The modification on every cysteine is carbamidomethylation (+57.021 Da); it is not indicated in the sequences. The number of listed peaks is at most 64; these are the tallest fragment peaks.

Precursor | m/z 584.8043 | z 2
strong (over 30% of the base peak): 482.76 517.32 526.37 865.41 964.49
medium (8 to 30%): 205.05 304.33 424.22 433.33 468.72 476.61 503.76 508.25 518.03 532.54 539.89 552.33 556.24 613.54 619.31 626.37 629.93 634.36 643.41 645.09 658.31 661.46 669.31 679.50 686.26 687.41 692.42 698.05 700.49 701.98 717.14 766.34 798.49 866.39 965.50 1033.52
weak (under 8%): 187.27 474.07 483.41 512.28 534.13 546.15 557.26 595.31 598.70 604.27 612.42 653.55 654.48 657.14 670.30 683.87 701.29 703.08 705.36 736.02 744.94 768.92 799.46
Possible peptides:
- DRPYFSVVSV: 0.99
Modifications: none
Elemental formula: C54H81N13O16
Calculated monoisotopic mass: 1167.5924 Da
Bond coverage: 5 of 9
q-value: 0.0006
Organism: Schizosaccharomyces pombe
Measured neutral mass: 1167.594 Da
Residues whose order the peaks leave open: D1-F5
Peak assignments: 964.49 is b8, 526.37 is b9^2, 482.76 is b8^2, 865.41 is b7, 205.05 is y2, 679.50 is b5, 965.50 is b8 iso1, 433.33 is b7^2, 866.39 is b7 iso1, 1033.52 is b9-H2O, 304.33 is y3, 661.46 is b5-H2O, 766.34 is b6, 619.31 is y6-H2O

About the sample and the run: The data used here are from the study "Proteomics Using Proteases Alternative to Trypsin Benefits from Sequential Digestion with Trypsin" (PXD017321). The sample material stems from Schizosaccharomyces pombe OY26. Sample details: strain: oy26; material: whole cell lysate; extract: in-gel digest with AspN. enzyme=Asp-N. Instrument: LTQ Orbitrap Elite (fragmentation by CID). MS2 resolution: low (0.5 m/z tolerance).